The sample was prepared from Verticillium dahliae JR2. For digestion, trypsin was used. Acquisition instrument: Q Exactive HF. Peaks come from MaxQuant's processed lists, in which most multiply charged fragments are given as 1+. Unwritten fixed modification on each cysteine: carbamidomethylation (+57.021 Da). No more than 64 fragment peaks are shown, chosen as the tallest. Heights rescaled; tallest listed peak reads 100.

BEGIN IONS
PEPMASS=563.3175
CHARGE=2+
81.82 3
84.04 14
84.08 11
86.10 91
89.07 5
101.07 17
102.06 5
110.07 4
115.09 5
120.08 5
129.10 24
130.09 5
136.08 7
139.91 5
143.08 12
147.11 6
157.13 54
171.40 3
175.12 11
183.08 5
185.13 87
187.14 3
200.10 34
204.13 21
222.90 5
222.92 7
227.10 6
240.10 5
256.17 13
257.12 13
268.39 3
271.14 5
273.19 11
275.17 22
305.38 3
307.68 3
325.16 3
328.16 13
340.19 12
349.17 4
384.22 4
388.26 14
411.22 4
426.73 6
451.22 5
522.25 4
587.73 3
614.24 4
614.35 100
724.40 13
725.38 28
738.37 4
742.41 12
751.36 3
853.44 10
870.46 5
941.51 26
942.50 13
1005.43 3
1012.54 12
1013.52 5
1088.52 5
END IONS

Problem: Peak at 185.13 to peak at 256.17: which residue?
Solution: Gap 71.04: alanine (A), residue mass 71.04.

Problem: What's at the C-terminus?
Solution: The residue is lysine (K).

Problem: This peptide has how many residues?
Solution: It has 11 residues.

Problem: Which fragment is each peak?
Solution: y1 147.11, y2 204.13, y3 275.17, y4 388.26, y6 614.35, y6++ 307.68, y7 742.41, y8 870.46, y9 941.51, y10 1012.54, b2 185.13, b3 256.17, b4 384.22, b7 738.37, y1-H2O 129.10, y1-NH3 130.09, y7-H2O 724.40, y7-NH3 725.38, y8-NH3 853.44, y8-H2O++ 426.73, a2 157.13, internal-AA-CO 115.09, internal-AA 143.08, internal-AQ 200.10, internal-PE 227.10, internal-QQ 257.12, internal-AAQ 271.14, internal-AQQ 328.16, internal-PEL 340.19, immonium E-H2O 84.04, immonium K-NH3 84.08, immonium L/I 86.10, immonium Q 101.07, immonium E 102.06

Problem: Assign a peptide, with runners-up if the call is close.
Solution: IAAQQPELAGK (prob. 99%)

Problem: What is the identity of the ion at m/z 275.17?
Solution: mz=275.17; ion=y3; description=the last 3 residues (AGK), charge 1+

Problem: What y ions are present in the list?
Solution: y1, y2, y3, y4, y6, y7, y8, y9 and y10.

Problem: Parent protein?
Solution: Polyadenylate-binding protein (VDGE_01629, A0A444RXF7), residues 736 to 746; the same sequence is also encoded elsewhere (other genes: 1).

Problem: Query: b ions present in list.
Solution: b2, b3, b4 and b7.